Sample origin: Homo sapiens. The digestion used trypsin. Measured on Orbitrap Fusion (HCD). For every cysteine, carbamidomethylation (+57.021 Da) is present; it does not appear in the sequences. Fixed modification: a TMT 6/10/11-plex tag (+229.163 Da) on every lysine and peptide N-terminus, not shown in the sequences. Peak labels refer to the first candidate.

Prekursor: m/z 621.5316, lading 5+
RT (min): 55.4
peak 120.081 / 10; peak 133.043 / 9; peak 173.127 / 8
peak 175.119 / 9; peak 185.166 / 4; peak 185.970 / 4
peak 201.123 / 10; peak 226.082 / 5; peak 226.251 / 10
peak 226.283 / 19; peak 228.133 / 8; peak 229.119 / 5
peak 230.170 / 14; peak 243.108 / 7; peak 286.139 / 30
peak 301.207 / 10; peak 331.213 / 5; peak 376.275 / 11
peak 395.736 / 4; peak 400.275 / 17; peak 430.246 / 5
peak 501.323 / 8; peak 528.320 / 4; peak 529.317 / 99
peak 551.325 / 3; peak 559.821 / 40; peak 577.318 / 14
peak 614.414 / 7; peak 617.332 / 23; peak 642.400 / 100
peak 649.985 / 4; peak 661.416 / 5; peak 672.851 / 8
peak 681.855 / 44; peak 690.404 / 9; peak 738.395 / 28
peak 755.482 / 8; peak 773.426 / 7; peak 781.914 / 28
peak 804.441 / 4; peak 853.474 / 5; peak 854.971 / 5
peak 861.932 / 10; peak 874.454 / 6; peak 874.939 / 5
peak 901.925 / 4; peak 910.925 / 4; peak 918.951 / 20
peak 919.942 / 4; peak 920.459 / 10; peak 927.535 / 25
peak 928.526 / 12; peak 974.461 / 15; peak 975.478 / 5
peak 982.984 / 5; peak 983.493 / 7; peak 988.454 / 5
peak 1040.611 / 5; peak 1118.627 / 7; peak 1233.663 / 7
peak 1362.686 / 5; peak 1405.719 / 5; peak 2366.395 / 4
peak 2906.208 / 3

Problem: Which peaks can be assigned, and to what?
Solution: y1 +R at 175.12, y3 +KE at 661.42, y3++ at 331.21, y4++ +E at 395.74, y7 +SQI at 1118.63, y7++ at 559.82, y8 +D at 1233.66, y8++ at 617.33, y9 +E at 1362.69, y9++ at 681.86, y10++ +L at 738.40, y11++ +S at 781.91, y12++ +C at 861.93, y13++ +N at 918.95, y14++ +Q at 982.98, b1 +A at 301.21, b2 +V at 400.28, b3 +E at 529.32, b4 +L at 642.40, b5 +L at 755.48, b7 +GD at 927.54, b8 +I at 1040.61, y4-NH3 at 773.43, y9-H2O++ at 672.85, y14-NH3++ at 974.46, a3 at 501.32, internal SL-CO at 173.13, internal SL at 201.12, internal VQ at 228.13, internal VE at 229.12, internal QN at 243.11, internal LGD at 286.14, C(cam) immonium at 133.04, intact tag at 230.17, y14++ iso1 at 983.49

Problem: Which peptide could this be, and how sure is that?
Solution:
1. AVELLGDIVQNCSLEDSQIEKER (0.99)

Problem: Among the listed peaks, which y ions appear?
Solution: y1, y3, y4, y7, y8, y9, y10, y11, y12, y13 and y14.

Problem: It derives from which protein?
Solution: Cytochrome b-c1 complex subunit 1, mitochondrial (UQCRC1, P31930), residues 143 to 165.